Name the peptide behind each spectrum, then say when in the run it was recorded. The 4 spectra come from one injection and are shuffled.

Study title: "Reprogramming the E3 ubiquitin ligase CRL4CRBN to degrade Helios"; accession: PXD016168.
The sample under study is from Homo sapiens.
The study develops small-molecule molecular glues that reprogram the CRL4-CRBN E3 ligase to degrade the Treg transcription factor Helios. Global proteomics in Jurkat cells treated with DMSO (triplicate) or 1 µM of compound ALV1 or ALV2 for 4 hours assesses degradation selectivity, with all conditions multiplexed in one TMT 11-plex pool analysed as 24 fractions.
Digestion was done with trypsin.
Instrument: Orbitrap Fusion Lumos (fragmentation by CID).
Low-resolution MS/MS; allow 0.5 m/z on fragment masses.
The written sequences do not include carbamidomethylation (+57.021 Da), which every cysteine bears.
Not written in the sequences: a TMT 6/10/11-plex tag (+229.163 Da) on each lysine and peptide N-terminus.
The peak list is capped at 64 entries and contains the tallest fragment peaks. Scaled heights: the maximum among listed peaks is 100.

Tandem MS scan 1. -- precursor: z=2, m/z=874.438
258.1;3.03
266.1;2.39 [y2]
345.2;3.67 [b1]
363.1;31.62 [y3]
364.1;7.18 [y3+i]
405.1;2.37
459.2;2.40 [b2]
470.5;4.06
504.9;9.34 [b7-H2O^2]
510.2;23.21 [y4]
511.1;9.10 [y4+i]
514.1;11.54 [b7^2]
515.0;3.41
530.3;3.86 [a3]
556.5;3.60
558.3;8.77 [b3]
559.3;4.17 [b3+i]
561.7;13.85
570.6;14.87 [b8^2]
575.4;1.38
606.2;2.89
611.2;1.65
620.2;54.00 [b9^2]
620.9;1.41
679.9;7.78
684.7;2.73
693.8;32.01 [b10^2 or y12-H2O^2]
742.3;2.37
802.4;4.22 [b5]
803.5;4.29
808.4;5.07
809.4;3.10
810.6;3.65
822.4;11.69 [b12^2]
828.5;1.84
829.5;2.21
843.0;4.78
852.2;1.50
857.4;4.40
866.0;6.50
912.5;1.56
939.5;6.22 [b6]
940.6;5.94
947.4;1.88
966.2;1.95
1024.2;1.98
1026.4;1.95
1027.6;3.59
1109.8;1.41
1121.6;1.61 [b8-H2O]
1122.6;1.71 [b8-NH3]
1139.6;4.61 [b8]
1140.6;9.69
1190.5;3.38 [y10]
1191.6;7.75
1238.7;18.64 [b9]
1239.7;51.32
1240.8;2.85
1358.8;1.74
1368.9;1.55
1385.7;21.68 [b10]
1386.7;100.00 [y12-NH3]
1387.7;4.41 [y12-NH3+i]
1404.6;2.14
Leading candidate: DNVPFHSLVFPCS [0.99]
RT (min): 152.0

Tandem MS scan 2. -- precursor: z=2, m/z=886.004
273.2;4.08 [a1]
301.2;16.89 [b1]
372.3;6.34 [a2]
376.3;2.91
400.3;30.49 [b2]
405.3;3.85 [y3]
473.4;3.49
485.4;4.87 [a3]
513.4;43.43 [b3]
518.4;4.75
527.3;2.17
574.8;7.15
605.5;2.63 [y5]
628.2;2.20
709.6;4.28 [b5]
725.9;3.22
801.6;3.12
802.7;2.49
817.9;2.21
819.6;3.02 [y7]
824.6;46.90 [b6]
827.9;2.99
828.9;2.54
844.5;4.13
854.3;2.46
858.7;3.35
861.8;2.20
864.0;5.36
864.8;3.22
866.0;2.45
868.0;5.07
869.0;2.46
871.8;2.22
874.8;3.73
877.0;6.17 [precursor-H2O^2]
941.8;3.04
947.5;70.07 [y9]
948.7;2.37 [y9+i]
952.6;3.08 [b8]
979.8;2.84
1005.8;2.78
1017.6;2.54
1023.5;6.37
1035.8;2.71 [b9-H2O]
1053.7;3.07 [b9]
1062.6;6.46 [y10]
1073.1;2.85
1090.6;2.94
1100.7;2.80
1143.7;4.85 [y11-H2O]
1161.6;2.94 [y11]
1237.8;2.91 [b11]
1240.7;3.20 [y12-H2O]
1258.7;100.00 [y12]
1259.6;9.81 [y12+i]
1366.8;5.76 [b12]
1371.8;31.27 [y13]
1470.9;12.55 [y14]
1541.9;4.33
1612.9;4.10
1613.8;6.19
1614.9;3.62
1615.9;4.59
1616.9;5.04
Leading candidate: AVLPVDGATLAEVMR [0.99]
RT (min): 177.4

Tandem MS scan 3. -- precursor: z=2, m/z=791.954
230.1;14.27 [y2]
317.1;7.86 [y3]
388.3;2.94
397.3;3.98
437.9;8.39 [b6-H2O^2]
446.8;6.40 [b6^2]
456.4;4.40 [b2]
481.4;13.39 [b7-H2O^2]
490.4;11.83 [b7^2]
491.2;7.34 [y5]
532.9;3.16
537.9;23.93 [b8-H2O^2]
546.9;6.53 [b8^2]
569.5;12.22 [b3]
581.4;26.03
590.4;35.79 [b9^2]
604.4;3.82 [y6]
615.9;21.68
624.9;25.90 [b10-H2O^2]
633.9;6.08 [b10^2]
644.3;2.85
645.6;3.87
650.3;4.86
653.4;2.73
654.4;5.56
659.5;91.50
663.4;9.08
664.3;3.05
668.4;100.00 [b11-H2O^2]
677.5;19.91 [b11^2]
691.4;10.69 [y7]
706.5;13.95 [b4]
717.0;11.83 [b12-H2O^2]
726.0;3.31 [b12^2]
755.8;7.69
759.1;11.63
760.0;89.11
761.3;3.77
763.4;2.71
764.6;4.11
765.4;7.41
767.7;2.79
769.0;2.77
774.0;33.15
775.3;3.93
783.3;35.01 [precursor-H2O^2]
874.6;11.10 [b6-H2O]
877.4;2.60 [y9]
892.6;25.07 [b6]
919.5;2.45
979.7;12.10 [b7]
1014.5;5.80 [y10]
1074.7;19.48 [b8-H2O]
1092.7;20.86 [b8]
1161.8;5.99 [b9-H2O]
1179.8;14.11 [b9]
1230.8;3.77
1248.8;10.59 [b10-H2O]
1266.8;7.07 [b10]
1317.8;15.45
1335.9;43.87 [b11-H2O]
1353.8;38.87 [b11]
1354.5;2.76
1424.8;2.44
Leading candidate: ILIHSVSLSSSPN [0.99]
RT (min): 103.4

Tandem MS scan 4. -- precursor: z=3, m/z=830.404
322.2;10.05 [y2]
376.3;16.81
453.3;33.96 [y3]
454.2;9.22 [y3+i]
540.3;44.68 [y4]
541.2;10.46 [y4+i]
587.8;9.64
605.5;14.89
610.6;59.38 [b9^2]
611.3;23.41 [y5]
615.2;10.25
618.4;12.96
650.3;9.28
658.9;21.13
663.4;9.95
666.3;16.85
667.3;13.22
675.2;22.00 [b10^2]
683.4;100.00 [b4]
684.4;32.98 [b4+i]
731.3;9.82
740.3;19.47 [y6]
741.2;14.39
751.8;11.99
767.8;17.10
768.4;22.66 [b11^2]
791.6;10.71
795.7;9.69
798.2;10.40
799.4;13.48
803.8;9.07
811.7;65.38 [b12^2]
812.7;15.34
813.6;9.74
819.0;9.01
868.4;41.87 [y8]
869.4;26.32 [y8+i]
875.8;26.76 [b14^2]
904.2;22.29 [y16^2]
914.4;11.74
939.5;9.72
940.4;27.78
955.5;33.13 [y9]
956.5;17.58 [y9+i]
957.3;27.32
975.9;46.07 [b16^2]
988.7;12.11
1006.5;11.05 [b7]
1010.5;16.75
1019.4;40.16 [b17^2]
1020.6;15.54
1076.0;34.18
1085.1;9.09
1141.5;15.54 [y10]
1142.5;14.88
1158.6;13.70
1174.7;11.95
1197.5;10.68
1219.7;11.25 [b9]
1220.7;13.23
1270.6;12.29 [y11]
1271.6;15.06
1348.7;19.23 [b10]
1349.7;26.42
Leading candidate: PNIEPPENVEWSGAEASMFR [0.99]
RT (min): 163.4